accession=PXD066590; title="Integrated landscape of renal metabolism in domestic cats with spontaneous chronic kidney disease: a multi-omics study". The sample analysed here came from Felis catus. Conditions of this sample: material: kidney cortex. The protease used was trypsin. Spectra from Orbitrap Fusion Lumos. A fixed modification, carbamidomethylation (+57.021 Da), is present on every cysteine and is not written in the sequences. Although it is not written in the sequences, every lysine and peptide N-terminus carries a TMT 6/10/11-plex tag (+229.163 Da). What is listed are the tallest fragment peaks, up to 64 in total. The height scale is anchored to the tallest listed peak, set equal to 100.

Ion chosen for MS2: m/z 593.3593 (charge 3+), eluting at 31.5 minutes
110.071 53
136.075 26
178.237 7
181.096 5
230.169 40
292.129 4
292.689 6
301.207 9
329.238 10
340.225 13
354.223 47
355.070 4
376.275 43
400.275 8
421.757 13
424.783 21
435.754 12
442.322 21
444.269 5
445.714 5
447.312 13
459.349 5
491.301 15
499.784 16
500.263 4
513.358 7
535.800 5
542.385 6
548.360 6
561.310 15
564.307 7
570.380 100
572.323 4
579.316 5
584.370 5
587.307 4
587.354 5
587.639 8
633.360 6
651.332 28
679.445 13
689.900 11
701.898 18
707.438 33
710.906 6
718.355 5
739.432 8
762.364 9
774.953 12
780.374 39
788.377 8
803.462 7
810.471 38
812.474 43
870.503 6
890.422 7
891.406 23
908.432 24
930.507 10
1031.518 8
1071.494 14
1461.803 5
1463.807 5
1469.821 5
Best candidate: AVLSSQDKDK
Conf.: very high
Mods: only the fixed ones
Chemical formula: C69[13C]12H139N16[15N]3O24
Mass error: +0.4 ppm
Explained intensity: 21%
Backbone bonds with an ion: 6 of 9
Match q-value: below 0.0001
Residues the ladder does not order: S4-D7
Peak labels:
110.071 53 none
136.075 26 none
178.237 7 none
181.096 5 none
230.169 40 whole tag
292.129 4 none
292.689 6 none
301.207 9 b1+
329.238 10 none
340.225 13 none
354.223 47 none
355.070 4 none
376.275 43 y1+
400.275 8 b2+
421.757 13 none
424.783 21 y3++
435.754 12 none
442.322 21 none
444.269 5 none
445.714 5 none
447.312 13 none
459.349 5 none
491.301 15 y2+
499.784 16 none
500.263 4 none
513.358 7 b3+
535.800 5 none
542.385 6 none
548.360 6 none
561.310 15 none
564.307 7 none
570.380 100 none
572.323 4 none
579.316 5 none
584.370 5 none
587.307 4 none
587.354 5 p-H2O+++
587.639 8 none
633.360 6 y7++
651.332 28 none
679.445 13 none
689.900 11 y8++
701.898 18 b9++
707.438 33 none
710.906 6 none
718.355 5 none
739.432 8 y9++
762.364 9 none
774.953 12 none
780.374 39 none
788.377 8 none
803.462 7 none
810.471 38 none
812.474 43 none
870.503 6 none
890.422 7 none
891.406 23 none
908.432 24 none
930.507 10 b7+
1031.518 8 none
1071.494 14 none
1461.803 5 none
1463.807 5 none
1469.821 5 none
Apparently also in the isolation window: VLQHYQECDK (3+, m/z 593.31): b2+ 442.322, b3+ 570.380, y3+ 651.332, b4+ 707.438, y4+ 780.374, b5+ 870.503, y5+ 908.432, y6+ 1071.494